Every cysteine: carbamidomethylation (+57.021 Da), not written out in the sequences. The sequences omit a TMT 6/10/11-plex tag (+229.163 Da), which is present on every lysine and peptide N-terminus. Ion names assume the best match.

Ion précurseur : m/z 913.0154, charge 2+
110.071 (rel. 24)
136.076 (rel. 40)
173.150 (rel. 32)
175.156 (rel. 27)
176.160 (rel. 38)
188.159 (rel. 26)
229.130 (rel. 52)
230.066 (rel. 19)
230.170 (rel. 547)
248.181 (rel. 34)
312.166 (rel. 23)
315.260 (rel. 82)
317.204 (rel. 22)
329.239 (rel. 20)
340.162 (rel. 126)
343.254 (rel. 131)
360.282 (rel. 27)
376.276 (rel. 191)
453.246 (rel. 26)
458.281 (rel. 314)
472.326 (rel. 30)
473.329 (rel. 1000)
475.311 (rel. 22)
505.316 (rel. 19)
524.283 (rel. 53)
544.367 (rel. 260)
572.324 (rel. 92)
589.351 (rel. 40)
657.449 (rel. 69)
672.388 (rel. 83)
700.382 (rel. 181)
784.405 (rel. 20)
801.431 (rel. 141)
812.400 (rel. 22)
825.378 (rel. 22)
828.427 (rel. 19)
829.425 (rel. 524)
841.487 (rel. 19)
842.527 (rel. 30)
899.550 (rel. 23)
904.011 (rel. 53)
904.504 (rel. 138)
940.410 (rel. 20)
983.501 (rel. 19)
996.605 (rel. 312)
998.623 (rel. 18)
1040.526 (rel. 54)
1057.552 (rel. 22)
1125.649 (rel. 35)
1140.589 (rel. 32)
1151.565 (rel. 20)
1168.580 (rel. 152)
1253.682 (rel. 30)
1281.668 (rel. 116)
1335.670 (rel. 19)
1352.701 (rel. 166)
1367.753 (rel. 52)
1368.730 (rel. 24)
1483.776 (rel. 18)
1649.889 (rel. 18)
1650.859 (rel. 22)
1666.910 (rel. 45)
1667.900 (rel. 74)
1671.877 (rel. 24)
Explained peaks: 376.276 is y(1)+, 473.329 is y(2)+, 544.367 is y(3)+, 657.449 is y(4)+, 842.527 is y(6)+, 899.550 is y(7)+, 996.605 is y(8)+, 1125.649 is y(9)+, 1367.753 is y(11)+, 343.254 is b(1)+, 458.281 is b(2)+, 572.324 is b(3)+, 700.382 is b(4)+, 829.425 is b(5)+, 983.501 is b(7)+, 1040.526 is b(8)+, 1168.580 is b(9)+, 1281.668 is b(10)+, 1352.701 is b(11)+, 812.400 is b(5)-NH3+, 1335.670 is b(11)-NH3+, 315.260 is a(1)+, 672.388 is a(4)+, 801.431 is a(5)+, 1140.589 is a(9)+, 904.011 is prec-H2O++, 904.504 is prec-NH3++, 340.162 is int(PGGQ), 453.246 is int(PGGQI), 524.283 is int(PGGQIA), 230.170 is whole tag
Shortlist:
1) LDNQEPGGQIAPK, probability 99%
Modified residues: only the fixed ones; Formula: C74[13C]8H135N19[15N]2O25; Mass error: +0.8 ppm; Explained intensity: 85%; Backbone bonds with an ion: 12 of 12; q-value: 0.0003; From protein: Alpha-2-antiplasmin (SERPINF2, P28800); Protein positions: 53-65; Species: Bos taurus; Residues whose order the peaks leave open: none

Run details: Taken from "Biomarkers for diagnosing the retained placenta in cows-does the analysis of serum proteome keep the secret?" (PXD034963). Source species: Bos taurus. Recorded for this sample: material: serum; time: 12-24 h after calving; mixed groups: retained placenta and physiologic puerperium samples plus pooled internal standard. Peptides were generated by digestion with trypsin. Instrument used: Q Exactive.